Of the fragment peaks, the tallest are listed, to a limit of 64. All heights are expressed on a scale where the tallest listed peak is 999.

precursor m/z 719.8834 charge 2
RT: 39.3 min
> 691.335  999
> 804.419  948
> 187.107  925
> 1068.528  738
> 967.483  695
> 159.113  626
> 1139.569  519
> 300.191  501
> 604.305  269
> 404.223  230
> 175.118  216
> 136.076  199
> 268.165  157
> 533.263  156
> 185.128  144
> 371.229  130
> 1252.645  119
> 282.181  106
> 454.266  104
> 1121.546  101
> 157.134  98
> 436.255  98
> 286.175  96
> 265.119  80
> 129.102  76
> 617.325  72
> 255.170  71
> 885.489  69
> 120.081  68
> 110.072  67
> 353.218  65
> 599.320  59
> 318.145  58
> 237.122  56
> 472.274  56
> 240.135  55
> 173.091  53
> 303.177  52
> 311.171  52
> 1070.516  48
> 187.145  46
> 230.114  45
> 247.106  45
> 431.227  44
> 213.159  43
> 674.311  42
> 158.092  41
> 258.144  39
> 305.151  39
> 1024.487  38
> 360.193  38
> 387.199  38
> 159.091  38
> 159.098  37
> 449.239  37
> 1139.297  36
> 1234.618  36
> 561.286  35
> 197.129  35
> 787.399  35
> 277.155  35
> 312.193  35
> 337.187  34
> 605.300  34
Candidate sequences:
1. SVLATYISAETQR: 99%
Formula: C62H103N17O22 | Precursor error: +4.1 ppm | Intensity explained: 88% | Observed mass: 1437.752 Da | Order not shown by the fragments: S1-V2
Peak annotations:
136.076,imm. Y
157.134,int LA-28
158.092,y1-17
159.113,a2
173.091,int AT
175.118,y1
185.128,int LA
187.107,b2
213.159,int VL
230.114,int TQ
237.122,int TY-28
247.106,int TY-18
265.119,int TY
268.165,int LAT-18
277.155,int YI
282.181,b3-18
286.175,int LAT
300.191,b3
303.177,y2
353.218,b4-18
371.229,b4
387.199,y3-17
404.223,y3
449.239,int LATY
454.266,b5-18
472.274,b5
533.263,y4
561.286,y10-18(2+)
604.305,y5
617.325,b6-18
674.311,y6-17
691.335,y6
787.399,y7-17
804.419,y7
967.483,y8
1068.528,y9
1121.546,y10-18
1139.569,y10
1252.645,y11

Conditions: Digestion protease: trypsin. Instrument = Q Exactive; fragmentation = HCD.